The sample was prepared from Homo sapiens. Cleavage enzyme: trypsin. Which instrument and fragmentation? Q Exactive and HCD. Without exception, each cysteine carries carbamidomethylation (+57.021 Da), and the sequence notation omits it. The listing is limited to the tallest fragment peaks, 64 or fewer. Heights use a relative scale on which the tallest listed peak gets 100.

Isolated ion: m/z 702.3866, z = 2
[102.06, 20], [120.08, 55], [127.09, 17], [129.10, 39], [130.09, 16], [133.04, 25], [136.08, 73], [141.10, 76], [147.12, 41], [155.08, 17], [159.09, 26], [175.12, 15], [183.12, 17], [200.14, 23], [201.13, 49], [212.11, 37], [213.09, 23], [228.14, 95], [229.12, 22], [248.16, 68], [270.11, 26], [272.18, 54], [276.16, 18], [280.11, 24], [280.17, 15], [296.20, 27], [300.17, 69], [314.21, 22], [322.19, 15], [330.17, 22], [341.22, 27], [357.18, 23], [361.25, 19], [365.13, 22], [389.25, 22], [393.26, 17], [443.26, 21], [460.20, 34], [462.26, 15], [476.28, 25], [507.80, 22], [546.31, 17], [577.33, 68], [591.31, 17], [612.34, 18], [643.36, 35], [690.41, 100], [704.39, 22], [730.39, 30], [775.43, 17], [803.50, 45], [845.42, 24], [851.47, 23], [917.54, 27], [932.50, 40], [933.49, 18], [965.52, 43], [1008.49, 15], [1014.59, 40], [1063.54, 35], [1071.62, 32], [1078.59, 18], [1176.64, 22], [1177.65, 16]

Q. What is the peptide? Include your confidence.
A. INLMDILEVDTK (prob. 99%)

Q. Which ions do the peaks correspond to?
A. 147.12 y(1), 248.16 y(2), 462.26 y(4), 591.31 y(5), 704.39 y(6), 932.50 y(8), 1063.54 y(9), 1176.64 y(10), 228.14 b(2), 341.22 b(3), 129.10 y(1)-H2O, 130.09 y(1)-NH3, 200.14 a(2), 102.06 Imm-E

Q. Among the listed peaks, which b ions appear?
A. b2 and b3.

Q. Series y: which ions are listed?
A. y1, y2, y4, y5, y6, y8, y9 and y10.

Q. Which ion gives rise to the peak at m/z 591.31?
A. Peak m/z 591.31 -> y(5): the last 5 residues (EVDTK), charge 1+.